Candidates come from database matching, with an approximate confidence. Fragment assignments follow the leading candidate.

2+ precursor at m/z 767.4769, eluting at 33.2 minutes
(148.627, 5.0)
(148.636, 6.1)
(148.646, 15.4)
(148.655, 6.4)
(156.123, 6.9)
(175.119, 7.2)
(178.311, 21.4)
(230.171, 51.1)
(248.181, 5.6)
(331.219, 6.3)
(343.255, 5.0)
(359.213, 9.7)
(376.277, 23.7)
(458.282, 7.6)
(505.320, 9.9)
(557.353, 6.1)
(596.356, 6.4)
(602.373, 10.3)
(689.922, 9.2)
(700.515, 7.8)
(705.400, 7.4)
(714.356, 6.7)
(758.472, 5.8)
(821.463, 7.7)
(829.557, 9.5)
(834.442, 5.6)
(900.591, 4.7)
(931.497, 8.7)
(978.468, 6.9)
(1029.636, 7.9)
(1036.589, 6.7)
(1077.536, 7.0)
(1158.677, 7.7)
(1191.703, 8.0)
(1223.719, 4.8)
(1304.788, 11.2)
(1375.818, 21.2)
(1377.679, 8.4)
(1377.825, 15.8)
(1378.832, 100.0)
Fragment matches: 376.28 (y1 +K(tmt)), 505.32 (y2 +E), 705.40 (y4 +AE), 834.44 (y5 +E), 1191.70 (y6 +K(tmt)), 596.36 (y6++), 343.26 (b1 +(tmt)-I), 700.52 (b2 +K(tmt)), 829.56 (b3 +E), 900.59 (b4 +A), 1029.64 (b5 +E), 1158.68 (b6 +E), 758.47 (parent-H2O++), 230.17 (tag ion)
Proposed peptide: (tmt)-IK(tmt)EAEEK(tmt) (0.99)
Modifications: a TMT 6/10/11-plex tag on the N-terminus, a TMT 6/10/11-plex tag on K2 and a TMT 6/10/11-plex tag on K7; Molecular formula: C60[13C]12H123N12[15N]3O20; Mass error: +0.7 ppm; Backbone bonds with an ion: 6 of 6; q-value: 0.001; From protein: 20 kDa chaperonin, chloroplastic (CPN20, O65282); Location: 73-79; Organism: Arabidopsis thaliana
Probable co-eluting peptide: (tmt)-EVVYTPGQQER (2+, m/z 767.91): 175.12 (y1), 458.28 (b2), 557.35 (b3), 714.36 (y6), 821.46 (b5), 978.47 (y8), 1077.54 (y9)

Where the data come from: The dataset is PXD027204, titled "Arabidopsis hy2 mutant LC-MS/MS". The sample material stems from Arabidopsis thaliana. Recorded for this sample: strain: Col-4; material: seedlings; genotype: wild type; medium: half-strength Murashige and Skoog, 1% sucrose, agar; fraction: 5. The peptides result from digestion with trypsin. The spectra come from Orbitrap Fusion Lumos, and fragmentation was by HCD.